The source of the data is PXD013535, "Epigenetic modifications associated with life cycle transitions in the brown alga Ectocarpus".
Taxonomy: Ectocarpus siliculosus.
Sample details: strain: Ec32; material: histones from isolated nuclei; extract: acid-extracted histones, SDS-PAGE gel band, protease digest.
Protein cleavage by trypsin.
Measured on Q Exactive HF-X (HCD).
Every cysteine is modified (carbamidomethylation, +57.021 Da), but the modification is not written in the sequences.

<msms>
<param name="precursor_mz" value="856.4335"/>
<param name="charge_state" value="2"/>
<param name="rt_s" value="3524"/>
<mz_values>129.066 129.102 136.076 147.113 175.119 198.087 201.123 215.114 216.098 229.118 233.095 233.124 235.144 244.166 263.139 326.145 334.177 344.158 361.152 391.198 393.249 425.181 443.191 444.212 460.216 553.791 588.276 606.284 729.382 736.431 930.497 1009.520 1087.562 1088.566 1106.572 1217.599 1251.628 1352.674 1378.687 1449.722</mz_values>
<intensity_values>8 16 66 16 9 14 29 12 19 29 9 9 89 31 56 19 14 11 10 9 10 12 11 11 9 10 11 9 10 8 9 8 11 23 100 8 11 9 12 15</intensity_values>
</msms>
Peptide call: YVAGSQPSADETLFVK - secure
Formula: C77H118N18O26
Calculated mass: 1710.8465 Da
Mass error: +3.5 ppm
Matched intensity: 69%
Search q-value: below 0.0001
Protein: Fructose-bisphosphate aldolase (FBA1, D7FNZ9)
Position in protein: 378-393
Species: Ectocarpus siliculosus
Stretches of unproven order: Y1-V2, S5-Q6, S8-D10, E11-L13, F14-V15
Labelled peaks:
internal AG	129.066
y1-H2O	129.102
imm(Y)	136.076
y1	147.113
internal SQ-H2O	198.087
internal SQ	216.098
a2	235.144
b2	263.139
b3	334.177
internal AGSQ	344.158
b4	391.198
y3	393.249
b5-H2O	460.216
y10 2+	553.791
b6-H2O	588.276
b6	606.284
y6	736.431
y9	1009.520
y10-H2O	1088.566
y10	1106.572
y11-NH3	1217.599
y13	1378.687
y14	1449.722